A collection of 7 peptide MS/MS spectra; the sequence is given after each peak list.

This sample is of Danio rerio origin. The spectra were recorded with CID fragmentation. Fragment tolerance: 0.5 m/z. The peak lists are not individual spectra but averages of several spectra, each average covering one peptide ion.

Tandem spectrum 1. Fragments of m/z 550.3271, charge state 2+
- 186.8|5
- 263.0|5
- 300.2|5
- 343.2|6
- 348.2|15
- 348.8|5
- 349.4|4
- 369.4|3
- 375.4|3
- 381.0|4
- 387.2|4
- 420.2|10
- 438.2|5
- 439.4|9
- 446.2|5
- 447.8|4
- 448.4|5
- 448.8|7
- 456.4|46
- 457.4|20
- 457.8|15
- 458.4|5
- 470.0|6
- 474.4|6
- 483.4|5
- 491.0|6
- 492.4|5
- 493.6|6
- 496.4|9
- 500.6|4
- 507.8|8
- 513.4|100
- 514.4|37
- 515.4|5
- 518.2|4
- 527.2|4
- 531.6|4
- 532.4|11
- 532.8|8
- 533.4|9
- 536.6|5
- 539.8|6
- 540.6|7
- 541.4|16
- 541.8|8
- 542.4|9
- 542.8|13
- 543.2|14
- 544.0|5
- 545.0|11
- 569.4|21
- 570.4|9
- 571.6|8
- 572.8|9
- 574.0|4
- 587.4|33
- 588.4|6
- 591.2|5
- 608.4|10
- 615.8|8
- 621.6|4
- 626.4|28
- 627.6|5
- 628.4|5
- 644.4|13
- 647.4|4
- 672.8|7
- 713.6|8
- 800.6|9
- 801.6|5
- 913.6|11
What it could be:
#1 SVLSSIGPLAR [99%]
Modifications: none
Cleavages seen: 6 of 10
Assignments: 513.4 -> y5, 456.4 -> y4, 514.4 -> y5+i, 587.4 -> b6, 626.4 -> y6 or b7-H2O, 569.4 -> b6-H2O, 541.4 -> precursor-H2O²⁺, 644.4 -> b7, 913.6 -> y9, 608.4 -> y6-H2O, 800.6 -> y8, 496.4 -> y5-NH3, 570.4 -> b6-H2O+i, 439.4 -> y4-NH3, 588.4 -> b6+i, 474.4 -> b5, 801.6 -> y8+i, 300.2 -> b3, 387.2 -> b4

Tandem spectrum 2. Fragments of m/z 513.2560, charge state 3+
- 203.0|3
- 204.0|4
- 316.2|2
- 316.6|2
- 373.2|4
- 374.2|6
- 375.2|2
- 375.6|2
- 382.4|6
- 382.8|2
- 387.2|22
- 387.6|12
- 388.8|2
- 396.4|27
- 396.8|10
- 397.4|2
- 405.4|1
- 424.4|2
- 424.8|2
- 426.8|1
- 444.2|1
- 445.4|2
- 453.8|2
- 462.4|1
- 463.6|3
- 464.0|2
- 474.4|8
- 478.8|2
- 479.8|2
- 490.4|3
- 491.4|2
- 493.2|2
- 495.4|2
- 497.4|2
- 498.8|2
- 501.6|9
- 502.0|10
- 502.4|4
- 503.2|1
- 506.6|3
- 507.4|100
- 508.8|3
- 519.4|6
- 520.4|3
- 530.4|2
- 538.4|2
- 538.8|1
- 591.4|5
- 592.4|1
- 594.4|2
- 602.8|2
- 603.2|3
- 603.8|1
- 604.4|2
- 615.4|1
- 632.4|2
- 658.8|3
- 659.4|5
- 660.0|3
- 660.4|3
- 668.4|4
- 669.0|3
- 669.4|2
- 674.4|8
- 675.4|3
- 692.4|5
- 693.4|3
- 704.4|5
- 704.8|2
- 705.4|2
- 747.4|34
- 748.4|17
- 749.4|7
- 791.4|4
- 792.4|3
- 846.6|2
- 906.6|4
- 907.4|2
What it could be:
#1 SDIFQTVDLWEGK [99%]
Modifications: none
Cleavages seen: 7 of 12
Assignments: 507.4 -> precursor-H2O³⁺, 747.4 -> y6, 396.4 -> b7²⁺, 387.2 -> b7-H2O²⁺, 748.4 -> y6+i, 501.6 -> b9-H2O²⁺, 474.4 -> y8²⁺, 674.4 -> b6-H2O, 519.4 -> y4, 591.4 -> b5, 692.4 -> b6, 791.4 -> b7, 906.6 -> b8, 203.0 -> b2, 632.4 -> y5, 538.4 -> y9²⁺, 907.4 -> b8+i, 592.4 -> b5+i

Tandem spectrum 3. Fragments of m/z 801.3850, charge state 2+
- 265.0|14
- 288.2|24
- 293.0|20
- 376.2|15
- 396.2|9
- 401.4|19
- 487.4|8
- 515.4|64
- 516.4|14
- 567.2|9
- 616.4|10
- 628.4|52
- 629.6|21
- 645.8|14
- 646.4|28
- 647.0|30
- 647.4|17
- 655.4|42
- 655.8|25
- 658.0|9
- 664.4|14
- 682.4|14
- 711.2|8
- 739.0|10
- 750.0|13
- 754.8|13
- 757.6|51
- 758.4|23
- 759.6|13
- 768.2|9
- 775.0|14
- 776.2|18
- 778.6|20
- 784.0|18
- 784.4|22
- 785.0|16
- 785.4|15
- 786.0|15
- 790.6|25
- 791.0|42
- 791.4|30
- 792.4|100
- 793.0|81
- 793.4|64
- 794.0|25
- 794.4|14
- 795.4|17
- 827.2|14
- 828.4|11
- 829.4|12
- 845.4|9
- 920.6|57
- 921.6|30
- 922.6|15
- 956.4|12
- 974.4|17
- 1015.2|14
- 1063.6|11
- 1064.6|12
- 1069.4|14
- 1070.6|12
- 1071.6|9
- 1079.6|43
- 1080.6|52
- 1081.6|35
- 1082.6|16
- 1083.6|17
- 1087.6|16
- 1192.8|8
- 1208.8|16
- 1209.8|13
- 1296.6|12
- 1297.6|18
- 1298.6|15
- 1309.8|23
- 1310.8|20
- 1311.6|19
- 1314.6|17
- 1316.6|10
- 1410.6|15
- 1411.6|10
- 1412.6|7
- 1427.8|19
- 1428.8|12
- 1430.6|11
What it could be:
#1 YETQC(cam)YELNLIR [99%]
Modifications: carbamidomethylation on C5
Cleavages seen: 10 of 11
Assignments: 792.4 -> precursor-H2O²⁺, 515.4 -> y4, 920.6 -> y7, 628.4 -> y5, 1080.6 -> y8, 757.6 -> y6, 655.4 -> y10²⁺, 1081.6 -> y8+i, 921.6 -> y7+i, 288.2 -> y2, 1309.8 -> y10, 758.4 -> y6+i, 629.6 -> y5+i, 1310.8 -> y10+i, 293.0 -> b2, 401.4 -> y3, 1427.8 -> b11, 1297.6 -> b10-NH3, 1314.6 -> b10, 974.4 -> b7, 1208.8 -> y9, 1087.6 -> b8, 1298.6 -> b10-NH3+i, 376.2 -> b3-H2O, 1410.6 -> b11-NH3, 682.4 -> b5, 1069.4 -> b8-H2O, 664.4 -> b5-H2O, 516.4 -> y4+i, 1209.8 -> y9+i, 1428.8 -> b11+i, 956.4 -> b7-H2O, 1296.6 -> b10-H2O, 1063.6 -> y8-NH3, 1411.6 -> b11-NH3+i, 845.4 -> b6

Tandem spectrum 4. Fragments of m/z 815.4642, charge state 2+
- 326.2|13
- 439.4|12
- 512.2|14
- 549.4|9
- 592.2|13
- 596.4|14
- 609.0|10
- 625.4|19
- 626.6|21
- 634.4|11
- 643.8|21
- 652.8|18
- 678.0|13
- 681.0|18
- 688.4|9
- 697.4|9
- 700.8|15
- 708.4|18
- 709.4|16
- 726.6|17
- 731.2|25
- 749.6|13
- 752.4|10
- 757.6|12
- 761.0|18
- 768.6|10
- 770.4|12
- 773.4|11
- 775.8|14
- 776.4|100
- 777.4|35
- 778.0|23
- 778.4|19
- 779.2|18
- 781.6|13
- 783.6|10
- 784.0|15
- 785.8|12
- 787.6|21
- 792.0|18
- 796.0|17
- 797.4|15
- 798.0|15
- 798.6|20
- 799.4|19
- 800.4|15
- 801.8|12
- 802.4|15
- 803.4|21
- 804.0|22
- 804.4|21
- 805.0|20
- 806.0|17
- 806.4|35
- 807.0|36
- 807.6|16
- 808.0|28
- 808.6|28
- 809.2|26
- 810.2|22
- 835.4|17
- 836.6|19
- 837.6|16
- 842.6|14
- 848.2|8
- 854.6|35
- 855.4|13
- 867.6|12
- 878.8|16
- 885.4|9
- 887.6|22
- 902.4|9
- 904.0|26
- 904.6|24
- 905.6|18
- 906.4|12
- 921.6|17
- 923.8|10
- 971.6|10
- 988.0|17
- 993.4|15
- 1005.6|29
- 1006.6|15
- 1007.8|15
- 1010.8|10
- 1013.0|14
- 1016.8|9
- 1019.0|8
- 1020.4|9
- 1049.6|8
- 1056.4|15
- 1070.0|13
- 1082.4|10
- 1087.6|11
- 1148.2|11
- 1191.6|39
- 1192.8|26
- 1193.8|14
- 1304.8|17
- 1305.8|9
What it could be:
#1 VLLIWTQPSSSSALK [99%]
Modifications: none
Cleavages seen: 6 of 14
Source protein: Anamorsin (ciapin1, Q6AZB3)
Species: Danio rerio
Assignments: 776.4 -> y8, 1191.6 -> y11, 806.4 -> precursor-H2O²⁺, 854.6 -> b7, 777.4 -> y8+i, 1005.6 -> y10, 904.6 -> y9, 836.6 -> b7-H2O, 625.4 -> b5, 708.4 -> b6-H2O, 1304.8 -> y12, 726.6 -> b6, 1006.6 -> y10+i, 592.2 -> y6, 326.2 -> b3, 855.4 -> b7+i, 439.4 -> b4, 1305.8 -> y12+i

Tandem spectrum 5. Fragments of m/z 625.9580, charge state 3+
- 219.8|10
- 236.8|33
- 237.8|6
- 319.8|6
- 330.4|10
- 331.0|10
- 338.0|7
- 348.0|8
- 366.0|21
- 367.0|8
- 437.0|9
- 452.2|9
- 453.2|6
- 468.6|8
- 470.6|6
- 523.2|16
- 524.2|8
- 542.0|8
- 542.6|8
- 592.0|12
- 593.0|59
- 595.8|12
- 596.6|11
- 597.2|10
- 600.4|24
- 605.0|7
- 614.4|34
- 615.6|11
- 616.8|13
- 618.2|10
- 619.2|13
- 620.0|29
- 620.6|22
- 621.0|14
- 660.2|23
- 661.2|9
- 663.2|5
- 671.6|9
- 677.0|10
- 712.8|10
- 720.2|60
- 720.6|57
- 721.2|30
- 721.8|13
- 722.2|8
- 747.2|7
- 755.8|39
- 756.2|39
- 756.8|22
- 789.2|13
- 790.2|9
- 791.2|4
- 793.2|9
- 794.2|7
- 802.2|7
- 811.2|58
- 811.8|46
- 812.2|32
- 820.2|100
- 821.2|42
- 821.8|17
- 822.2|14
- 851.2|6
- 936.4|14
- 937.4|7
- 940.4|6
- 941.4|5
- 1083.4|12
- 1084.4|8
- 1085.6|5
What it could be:
#1 VHEAPC(cam)VFFEHANYR [99%]
Modifications: carbamidomethylation on C6
Cleavages seen: 13 of 14
Assignments: 820.2 -> y13²⁺, 720.2 -> y11²⁺, 593.0 -> y14³⁺, 755.8 -> y12²⁺, 236.8 -> b2, 620.0 -> precursor-H2O³⁺, 660.2 -> y5, 366.0 -> b3, 523.2 -> y4, 936.4 -> y7, 789.2 -> y6, 592.0 -> y9²⁺, 1083.4 -> y8, 712.8 -> b12²⁺, 452.2 -> y3, 437.0 -> b4, 671.6 -> y10²⁺, 793.2 -> b7, 661.2 -> y5+i, 468.6 -> y7²⁺, 1084.4 -> y8+i, 937.4 -> y7+i, 470.6 -> b8²⁺, 851.2 -> b14²⁺, 940.4 -> b8

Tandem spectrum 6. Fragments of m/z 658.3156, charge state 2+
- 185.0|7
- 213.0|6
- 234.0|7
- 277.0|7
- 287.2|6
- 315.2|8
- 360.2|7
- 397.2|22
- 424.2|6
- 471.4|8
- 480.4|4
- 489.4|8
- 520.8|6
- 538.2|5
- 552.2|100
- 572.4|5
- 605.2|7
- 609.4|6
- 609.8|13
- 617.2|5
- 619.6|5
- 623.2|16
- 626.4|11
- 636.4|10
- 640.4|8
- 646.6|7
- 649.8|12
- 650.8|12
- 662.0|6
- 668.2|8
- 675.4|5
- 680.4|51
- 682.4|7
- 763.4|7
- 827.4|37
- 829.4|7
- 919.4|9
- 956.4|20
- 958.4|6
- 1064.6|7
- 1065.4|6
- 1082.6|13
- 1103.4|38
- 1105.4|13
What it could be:
#1 VLFEM(ox)GPEYSK [99%]
Modifications: oxidation on M5
Cleavages seen: 7 of 10
Source protein: Alanine aminotransferase 2-like (gpt2l, Q6NYL5)
Species: Danio rerio
Assignments: 552.2 -> y9²⁺, 680.4 -> y6, 1103.4 -> y9, 827.4 -> y7, 397.2 -> y3, 956.4 -> y8, 623.2 -> y5, 1082.6 -> b9, 636.4 -> b5, 919.4 -> b8, 471.4 -> b4-H2O, 489.4 -> b4, 360.2 -> b3, 234.0 -> y2, 1064.6 -> b9-H2O, 605.2 -> y5-H2O, 213.0 -> b2, 1065.4 -> b9-H2O+i, 675.4 -> b6-H2O

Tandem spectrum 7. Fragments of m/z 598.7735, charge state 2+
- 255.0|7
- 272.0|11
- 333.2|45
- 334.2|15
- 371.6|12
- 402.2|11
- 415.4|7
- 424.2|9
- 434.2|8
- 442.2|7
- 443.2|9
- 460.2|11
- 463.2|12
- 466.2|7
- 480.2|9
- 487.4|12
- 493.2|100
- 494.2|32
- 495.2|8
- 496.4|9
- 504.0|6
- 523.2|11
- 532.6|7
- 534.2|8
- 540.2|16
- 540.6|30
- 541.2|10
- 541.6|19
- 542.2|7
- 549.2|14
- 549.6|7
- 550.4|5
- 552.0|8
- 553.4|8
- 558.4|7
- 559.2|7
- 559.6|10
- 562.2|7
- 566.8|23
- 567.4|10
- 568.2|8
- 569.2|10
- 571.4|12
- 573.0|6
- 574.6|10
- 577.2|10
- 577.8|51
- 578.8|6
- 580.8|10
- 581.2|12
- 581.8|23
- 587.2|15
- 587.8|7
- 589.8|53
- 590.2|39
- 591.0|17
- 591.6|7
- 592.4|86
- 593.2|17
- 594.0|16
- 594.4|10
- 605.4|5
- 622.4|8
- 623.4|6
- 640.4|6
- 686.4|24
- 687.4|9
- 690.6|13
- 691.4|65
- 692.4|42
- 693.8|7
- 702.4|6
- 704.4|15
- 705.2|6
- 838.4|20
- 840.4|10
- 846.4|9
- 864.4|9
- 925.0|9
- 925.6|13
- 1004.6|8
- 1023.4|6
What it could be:
#1 VGDSM(ox)VVC(cam)GTR [99%]
Modifications: oxidation on M5 and carbamidomethylation on C8
Cleavages seen: 6 of 10
Assignments: 493.2 -> y4, 592.4 -> y5, 691.4 -> y6, 589.8 -> precursor-H2O²⁺, 333.2 -> y3, 494.2 -> y4+i, 686.4 -> b7-H2O, 838.4 -> y7, 587.2 -> b6-H2O, 704.4 -> b7, 925.6 -> y8, 864.4 -> b8, 846.4 -> b8-H2O, 687.4 -> b7-H2O+i, 1023.4 -> y9-NH3, 605.4 -> b6